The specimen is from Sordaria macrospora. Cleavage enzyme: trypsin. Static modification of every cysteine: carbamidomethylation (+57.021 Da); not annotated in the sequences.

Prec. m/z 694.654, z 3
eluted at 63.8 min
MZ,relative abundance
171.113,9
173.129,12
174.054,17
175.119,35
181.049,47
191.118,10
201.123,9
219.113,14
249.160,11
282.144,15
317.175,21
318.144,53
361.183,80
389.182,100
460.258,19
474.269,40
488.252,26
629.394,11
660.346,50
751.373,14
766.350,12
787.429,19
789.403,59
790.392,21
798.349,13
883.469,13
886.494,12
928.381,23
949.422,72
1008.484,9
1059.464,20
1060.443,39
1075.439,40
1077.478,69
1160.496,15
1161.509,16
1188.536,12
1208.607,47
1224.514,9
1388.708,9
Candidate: VW(diox)AVPTTAM(ox)QCEWLGER (fairly high, 85%); anything else (very low, 15%)
Molecular formula: C90H136N24O29S2
Matched intensity: 55%
Protein match: Amine oxidase domain-containing protein (SMACR_02507, A0A8S8ZV60)
Location: 164-180
Organism: Sordaria macrospora
Measured neutral mass: 2080.940 Da
Order taken from the database: V1-W2, P5-A8, C11-E12, G15-E16
Peaks accounted for:
- 389.182: b3
- 361.183: y3
- 949.422: y7
- 1077.478: y8
- 318.144: b2
- 660.346: y5
- 474.269: y4
- 1060.443: y8-NH3
- 175.119: y1
- 488.252: b4
- 1059.464: y8-H2O
- 460.258: a4
- 1224.514: y9
- 171.113: internal AV